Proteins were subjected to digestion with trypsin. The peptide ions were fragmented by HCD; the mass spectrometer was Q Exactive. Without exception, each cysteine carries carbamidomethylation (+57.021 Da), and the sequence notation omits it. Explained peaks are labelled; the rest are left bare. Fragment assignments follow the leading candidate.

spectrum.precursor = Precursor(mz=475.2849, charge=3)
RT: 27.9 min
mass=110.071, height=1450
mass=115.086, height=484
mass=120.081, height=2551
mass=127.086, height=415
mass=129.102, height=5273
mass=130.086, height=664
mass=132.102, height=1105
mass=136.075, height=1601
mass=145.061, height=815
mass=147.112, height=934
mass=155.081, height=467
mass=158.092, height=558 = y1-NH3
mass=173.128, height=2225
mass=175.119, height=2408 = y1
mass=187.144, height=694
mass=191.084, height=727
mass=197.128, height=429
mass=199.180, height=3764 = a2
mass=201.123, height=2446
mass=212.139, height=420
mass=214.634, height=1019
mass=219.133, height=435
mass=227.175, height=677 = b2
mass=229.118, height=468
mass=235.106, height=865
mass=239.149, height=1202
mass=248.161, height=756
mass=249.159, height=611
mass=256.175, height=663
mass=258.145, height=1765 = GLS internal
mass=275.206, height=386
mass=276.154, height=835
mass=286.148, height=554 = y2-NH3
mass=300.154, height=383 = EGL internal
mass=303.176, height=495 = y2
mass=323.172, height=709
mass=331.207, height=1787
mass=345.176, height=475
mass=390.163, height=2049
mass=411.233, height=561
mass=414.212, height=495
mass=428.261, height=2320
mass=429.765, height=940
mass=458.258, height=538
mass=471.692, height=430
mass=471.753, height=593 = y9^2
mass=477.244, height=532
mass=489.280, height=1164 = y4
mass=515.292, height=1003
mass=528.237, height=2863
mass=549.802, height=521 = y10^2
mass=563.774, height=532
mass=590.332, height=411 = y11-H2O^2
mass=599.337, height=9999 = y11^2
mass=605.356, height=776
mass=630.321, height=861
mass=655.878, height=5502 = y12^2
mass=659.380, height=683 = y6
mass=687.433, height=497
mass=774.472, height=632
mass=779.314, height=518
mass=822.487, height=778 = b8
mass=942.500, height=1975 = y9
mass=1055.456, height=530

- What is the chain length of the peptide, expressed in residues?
  The peptide is 13 residues long.

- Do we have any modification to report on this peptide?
  The answer is no.

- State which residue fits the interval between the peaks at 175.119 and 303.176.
  Peak-to-peak difference 128.057; matches glutamine (Q), residue mass 128.059.

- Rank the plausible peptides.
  {"IIVRPGEGLSVQR": "very strong, 99%"}

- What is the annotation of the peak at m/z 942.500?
  You are looking at y9 at m/z 942.500, which corresponds to the last 9 residues (PGEGLSVQR), charge 1+.

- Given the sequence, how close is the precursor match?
  The calculated value is m/z 475.2842, and the resulting error is +1.5 ppm.

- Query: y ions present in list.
  y1, y2, y4, y6, y9, y10, y11 and y12.

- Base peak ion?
  Peak m/z 599.337 -> y11^2: the last 11 residues (VRPGEGLSVQR), charge 2+.